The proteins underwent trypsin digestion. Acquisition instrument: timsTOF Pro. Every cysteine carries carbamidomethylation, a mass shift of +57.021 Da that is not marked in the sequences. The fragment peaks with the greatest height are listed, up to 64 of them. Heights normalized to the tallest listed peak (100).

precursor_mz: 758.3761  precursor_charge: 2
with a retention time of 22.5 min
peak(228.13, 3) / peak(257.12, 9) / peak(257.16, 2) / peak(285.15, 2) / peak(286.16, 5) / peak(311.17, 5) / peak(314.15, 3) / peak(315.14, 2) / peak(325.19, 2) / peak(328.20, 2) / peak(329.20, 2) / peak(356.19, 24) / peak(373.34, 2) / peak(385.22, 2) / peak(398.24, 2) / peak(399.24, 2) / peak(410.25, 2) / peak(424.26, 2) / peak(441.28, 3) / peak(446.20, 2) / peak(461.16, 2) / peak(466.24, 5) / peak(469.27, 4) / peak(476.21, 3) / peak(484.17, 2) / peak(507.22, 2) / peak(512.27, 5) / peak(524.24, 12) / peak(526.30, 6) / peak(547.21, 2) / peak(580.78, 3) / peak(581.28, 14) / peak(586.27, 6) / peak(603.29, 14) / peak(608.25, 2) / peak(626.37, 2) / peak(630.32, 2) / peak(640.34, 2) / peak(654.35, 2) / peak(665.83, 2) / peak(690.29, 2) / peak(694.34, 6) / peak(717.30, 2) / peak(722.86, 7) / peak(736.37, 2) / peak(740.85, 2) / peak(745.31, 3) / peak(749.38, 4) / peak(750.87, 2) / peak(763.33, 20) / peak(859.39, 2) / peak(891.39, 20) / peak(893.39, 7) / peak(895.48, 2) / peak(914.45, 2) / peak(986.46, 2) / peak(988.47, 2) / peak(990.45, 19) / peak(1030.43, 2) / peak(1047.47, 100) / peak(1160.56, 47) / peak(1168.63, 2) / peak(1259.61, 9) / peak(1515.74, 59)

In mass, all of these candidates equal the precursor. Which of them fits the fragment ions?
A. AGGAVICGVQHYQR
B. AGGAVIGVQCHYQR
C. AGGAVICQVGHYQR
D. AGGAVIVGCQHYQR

B = AGGAVIGVQCHYQR.

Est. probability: 0.99
Interpreted peaks:
* 228.13 = internal VQ
* 257.12 = b(4)
* 285.15 = internal GVQ
* 356.19 = b(5)
* 441.28 = a(6)
* 461.16 = internal CHY
* 466.24 = y(3)
* 469.27 = b(6)
* 524.24 = y(8)++
* 526.30 = b(7)
* 580.78 = y(9)++
* 586.27 = y(4)-NH3
* 603.29 = y(4)
* 630.32 = y(10)++
* 665.83 = y(11)++
* 694.34 = y(12)++
* 722.86 = y(13)++
* 749.38 = p-H2O++
* 763.33 = y(5)
* 891.39 = y(6)
* 990.45 = y(7)
* 1030.43 = y(8)-NH3
* 1047.47 = y(8)
* 1160.56 = y(9)
* 1259.61 = y(10)
* 1515.74 = p